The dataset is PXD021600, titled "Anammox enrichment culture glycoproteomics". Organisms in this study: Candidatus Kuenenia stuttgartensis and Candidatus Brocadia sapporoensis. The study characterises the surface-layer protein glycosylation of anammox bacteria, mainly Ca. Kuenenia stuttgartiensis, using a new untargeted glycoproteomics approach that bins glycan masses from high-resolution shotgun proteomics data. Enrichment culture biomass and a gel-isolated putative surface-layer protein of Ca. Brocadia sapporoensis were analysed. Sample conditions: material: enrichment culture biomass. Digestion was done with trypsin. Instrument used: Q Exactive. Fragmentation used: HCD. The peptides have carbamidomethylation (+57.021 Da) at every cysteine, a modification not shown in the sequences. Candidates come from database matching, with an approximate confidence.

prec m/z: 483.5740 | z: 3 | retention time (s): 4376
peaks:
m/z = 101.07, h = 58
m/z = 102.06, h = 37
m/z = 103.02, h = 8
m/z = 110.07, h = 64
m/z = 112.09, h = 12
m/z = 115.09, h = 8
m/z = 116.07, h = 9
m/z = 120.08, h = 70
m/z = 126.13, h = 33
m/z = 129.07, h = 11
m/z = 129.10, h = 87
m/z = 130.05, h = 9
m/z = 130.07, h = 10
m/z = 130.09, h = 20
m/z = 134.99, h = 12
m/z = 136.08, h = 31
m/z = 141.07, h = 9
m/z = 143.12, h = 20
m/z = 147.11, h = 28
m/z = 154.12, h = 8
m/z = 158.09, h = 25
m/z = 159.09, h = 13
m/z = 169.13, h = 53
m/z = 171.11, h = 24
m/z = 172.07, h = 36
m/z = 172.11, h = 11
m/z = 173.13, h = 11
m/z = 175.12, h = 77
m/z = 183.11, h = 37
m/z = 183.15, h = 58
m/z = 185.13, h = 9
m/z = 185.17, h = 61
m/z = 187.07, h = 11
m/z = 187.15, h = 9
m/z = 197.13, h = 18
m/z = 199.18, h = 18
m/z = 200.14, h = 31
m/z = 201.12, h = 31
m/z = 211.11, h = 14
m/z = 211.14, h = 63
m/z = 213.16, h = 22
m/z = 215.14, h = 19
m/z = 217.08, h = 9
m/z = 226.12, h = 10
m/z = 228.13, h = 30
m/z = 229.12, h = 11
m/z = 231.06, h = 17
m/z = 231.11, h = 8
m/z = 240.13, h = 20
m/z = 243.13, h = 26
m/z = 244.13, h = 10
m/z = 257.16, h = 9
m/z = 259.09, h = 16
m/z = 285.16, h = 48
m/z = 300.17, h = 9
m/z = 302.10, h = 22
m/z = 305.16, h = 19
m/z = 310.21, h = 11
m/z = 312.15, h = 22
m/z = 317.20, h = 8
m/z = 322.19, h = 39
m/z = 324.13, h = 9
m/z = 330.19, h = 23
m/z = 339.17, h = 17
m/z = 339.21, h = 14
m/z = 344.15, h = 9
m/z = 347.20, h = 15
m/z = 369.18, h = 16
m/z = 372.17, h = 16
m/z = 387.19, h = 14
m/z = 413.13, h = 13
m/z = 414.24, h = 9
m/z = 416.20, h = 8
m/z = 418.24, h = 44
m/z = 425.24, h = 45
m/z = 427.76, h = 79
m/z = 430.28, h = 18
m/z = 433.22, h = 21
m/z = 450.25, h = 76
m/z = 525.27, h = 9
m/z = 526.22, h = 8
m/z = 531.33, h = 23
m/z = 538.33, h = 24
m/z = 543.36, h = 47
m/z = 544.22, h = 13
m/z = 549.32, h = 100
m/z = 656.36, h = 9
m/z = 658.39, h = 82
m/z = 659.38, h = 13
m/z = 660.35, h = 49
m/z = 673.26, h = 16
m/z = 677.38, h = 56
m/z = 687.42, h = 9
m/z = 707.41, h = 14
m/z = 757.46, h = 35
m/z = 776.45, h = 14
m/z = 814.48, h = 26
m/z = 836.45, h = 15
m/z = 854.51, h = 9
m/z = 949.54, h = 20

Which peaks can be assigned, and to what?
{"175.12": "y_1", "322.19": "y_2", "450.25": "y_3", "549.32": "y_4", "677.38": "y_5", "776.45": "y_6", "187.07": "b_2", "302.10": "b_3", "544.22": "b_5", "158.09": "y_1-NH3", "305.16": "y_2-NH3", "433.22": "y_3-NH3", "660.35": "y_5-NH3", "526.22": "b_5-H2O", "344.15": "N(+0.98)DL internal", "101.07": "Imm-Q", "102.06": "Imm-E", "112.09": "Imm-R-NH3", "120.08": "Imm-F"}

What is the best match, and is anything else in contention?
AN(+0.98)DLEEVQVQFR
Posterior probability: 98%
Other candidates: none